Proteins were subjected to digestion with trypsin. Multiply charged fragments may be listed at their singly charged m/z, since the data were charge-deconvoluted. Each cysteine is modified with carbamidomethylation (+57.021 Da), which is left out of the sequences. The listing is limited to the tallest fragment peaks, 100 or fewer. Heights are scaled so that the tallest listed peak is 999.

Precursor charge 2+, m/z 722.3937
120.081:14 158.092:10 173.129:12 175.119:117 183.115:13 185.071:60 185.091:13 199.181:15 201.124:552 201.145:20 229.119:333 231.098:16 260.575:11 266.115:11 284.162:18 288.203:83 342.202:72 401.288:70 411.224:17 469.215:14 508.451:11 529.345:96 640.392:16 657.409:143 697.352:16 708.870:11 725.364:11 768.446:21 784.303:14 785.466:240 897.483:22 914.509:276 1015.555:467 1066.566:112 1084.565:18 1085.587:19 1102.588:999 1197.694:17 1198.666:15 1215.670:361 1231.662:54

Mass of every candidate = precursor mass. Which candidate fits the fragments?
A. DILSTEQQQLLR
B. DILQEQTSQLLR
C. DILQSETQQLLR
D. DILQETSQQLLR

A, namely DILSTEQQQLLR. Matched ions (b and y): 12 for A, 8 for B, 9 for C and 9 for D.

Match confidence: almost certain, 99%
Interpreted peaks:
175.119	y1
288.203	y2
401.288	y3
529.345	y4
657.409	y5
785.466	y6
914.509	y7
1015.555	y8
1102.588	y9
1215.670	y10
229.119	b2
342.202	b3
158.092	y1-NH3
897.483	y7-NH3
411.224	b4-H2O
201.124	a2
231.098	int TE